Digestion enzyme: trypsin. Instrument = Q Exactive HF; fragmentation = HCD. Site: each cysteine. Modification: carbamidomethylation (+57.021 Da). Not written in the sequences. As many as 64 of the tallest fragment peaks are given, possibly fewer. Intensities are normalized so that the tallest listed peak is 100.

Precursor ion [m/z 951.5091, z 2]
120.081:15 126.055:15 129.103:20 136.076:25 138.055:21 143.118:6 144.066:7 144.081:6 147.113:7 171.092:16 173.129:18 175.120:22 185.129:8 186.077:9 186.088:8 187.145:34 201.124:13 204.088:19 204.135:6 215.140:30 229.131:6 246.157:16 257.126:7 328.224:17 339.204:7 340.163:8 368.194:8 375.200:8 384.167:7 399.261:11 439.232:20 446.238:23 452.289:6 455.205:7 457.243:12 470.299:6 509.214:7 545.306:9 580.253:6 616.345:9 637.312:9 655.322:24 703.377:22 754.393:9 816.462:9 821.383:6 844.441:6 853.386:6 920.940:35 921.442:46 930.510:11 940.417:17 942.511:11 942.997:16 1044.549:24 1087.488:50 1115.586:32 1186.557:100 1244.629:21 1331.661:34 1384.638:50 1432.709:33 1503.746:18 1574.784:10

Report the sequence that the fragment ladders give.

The neutral mass is 1901.004 Da for the 2+ precursor at m/z 951.5091.

Reading the y ions from the C-terminus, with water plus a proton (19.018) as the start:
y1 175.120: +156.102 = R
y2 246.157: +71.037 = A
y3 375.200: +129.043 = E
y4 446.238: +71.038 = A
y5 545.306: +99.068 = V
y6 616.345: +71.039 = A
y7 703.377: +87.032 = S
y8 816.462: +113.085 = L/I
y9 930.510: +114.048 = N
y10 1044.549: +114.039 = N
y11 1115.586: +71.037 = A
y12 1244.629: +129.043 = E
y13 1331.661: +87.032 = S
y14 1432.709: +101.048 = T
y15 1503.746: +71.037 = A
y16 1574.784: +71.038 = A
Step from the final y ion to the whole peptide (MH+): 327.23 = a gap that this step does not resolve

Starting from a proton (1.007), the b series reads from the N-terminus:
b2 215.140: +214.133 = maybe L/I + T; order not shown
b3 328.224: +113.084 = L/I
b4 399.261: +71.037 = A
b5 470.299: +71.038 = A

These steps get as far as [214.133 Da]LAATSEANNLSAVAEAR, leaving the gaps open. L = Leu or Ile.

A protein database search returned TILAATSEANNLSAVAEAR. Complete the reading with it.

214.133 = TI (calculated 214.132)
Total: 1900.985 Da calculated, 1901.004 Da from the precursor.

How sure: confident, 99%
Labelled peaks:
173.129  internal LS-CO
175.120  y1
185.129  internal LA
186.088  internal AN
187.145  a2
201.124  internal LS
215.140  b2
229.131  y2-NH3
246.157  y2
328.224  b3
375.200  y3
399.261  b4
446.238  y4
452.289  b5-H2O
457.243  y9-NH3++
470.299  b5
545.306  y5
616.345  y6
703.377  y7
816.462  y8
844.441  y17++
930.510  y9
942.997  precursor-NH3++
1044.549  y10
1115.586  y11
1244.629  y12
1331.661  y13
1432.709  y14
1503.746  y15
1574.784  y16